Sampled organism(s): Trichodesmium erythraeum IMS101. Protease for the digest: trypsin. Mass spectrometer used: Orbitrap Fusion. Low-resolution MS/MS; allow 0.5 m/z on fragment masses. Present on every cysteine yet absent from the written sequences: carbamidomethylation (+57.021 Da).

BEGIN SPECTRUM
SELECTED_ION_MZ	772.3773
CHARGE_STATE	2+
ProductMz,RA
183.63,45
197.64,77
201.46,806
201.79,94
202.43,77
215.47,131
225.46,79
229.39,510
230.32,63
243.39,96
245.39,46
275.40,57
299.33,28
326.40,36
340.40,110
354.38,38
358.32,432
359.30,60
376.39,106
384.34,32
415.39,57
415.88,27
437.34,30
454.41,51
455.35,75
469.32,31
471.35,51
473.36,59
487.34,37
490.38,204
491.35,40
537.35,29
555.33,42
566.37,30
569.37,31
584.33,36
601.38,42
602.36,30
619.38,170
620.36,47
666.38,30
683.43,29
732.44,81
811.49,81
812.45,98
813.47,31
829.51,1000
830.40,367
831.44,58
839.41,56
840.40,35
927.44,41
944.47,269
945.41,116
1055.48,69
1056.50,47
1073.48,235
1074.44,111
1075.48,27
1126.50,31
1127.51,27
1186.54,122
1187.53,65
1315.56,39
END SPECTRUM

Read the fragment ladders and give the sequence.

From precursor m/z 772.3773 and charge 2+, the neutral mass comes to 1542.740 Da.

The y ladder begins at 19.018 (water plus a proton) and is read from the C-terminus:
y? 275.40: +256.38 = a mass that would fit K/Q + K/Q
y? 376.39: +100.99 = T
y? 490.38: +113.99 = N
y? 619.38: +129.00 = E
y? 732.44: +113.06 = L/I
y? 829.51: +97.07 = P
y? 944.47: +114.96 = D
y? 1073.48: +129.01 = E
y? 1186.54: +113.06 = L/I
Spacing between the final y ion and MH+: 357.21 = an unassigned stretch

Take a proton (1.007) as the start and read the b series from the N-terminus:
b2 229.39: +228.38 = possibly D + L/I, or E + V, or M + P, or N + N
b3 358.32: +128.93 = E
b4 471.35: +113.03 = L/I
b? 812.45: +341.10 = an unassigned stretch

These singly charged ions give only part of the sequence: [228.38 Da]ELEDPLENT[256.38 Da]. L is written for L/I.

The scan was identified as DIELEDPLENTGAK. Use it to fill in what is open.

DI weighs 228.111, for the gap of 228.38.
GAK weighs 256.154, for the gap of 256.38.
The peptide's calculated mass is 1542.741 Da.

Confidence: very high, 99%
Annotation:
* 201.46 = a2
* 229.39 = b2
* 275.40 = y3
* 340.40 = b3-H2O
* 358.32 = b3
* 376.39 = y4
* 415.39 = y8^2
* 471.35 = b4
* 490.38 = y5
* 491.35 = y5 iso1
* 537.35 = y10^2
* 601.38 = y6-H2O
* 619.38 = y6
* 620.36 = y6 iso1
* 732.44 = y7
* 811.49 = y8-H2O
* 812.45 = b7
* 813.47 = b7 iso1
* 829.51 = y8
* 830.40 = y8 iso1
* 927.44 = y9-NH3
* 944.47 = y9
* 945.41 = y9 iso1
* 1055.48 = y10-H2O
* 1073.48 = y10
* 1074.44 = y10 iso1
* 1186.54 = y11
* 1187.53 = y11 iso1